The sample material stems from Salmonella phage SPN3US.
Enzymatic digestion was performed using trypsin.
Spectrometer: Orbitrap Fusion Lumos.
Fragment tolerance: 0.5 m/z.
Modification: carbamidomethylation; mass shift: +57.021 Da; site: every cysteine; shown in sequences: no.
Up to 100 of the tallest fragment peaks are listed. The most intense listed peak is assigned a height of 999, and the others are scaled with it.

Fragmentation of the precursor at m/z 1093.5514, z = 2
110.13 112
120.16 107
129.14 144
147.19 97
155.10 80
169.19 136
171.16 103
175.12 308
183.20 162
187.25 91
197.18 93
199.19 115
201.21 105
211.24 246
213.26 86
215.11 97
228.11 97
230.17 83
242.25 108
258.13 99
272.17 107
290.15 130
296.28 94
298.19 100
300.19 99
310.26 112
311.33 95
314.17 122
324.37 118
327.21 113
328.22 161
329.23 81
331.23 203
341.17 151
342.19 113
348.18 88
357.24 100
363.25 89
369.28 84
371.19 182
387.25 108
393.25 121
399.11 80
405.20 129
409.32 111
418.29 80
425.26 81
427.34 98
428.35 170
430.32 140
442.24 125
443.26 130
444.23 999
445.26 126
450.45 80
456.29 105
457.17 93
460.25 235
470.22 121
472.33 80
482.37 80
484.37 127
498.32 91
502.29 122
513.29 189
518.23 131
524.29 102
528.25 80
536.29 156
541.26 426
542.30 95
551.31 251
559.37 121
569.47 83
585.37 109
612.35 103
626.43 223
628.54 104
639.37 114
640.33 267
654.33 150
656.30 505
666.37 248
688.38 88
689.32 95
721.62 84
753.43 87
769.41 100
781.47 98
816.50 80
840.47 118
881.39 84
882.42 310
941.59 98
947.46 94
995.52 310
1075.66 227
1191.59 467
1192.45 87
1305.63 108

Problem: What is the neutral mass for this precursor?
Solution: That works out to 2185.088 Da: (m/z − 1.00728) × 2.

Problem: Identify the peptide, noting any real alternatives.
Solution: {"IPLCGLVSGYNATALPDGPDR": "99%"}

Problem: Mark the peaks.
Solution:
444.23,y4+
656.30,y6+
541.26,b5+
995.52,y10-NH3+
175.12,y1+
211.24,b2+
626.43,a6+
513.29,a5+
183.20,a2+
654.33,b6+
290.15,y2+
484.37,b4+
445.26,y4+ 13C
559.37,y5+
324.37,b3+
840.47,b8+ or y8+
387.25,y3+
272.17,y2-H2O+
456.29,a4+
769.41,y7+
941.59,y9+
542.30,b5+ 13C
296.28,a3+
753.43,b7+

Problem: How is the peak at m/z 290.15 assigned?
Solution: At m/z 290.15: y2+, corresponding to the last 2 residues (DR), charge 1+.

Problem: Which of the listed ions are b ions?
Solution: b2, b3, b4, b5, b6 and b7.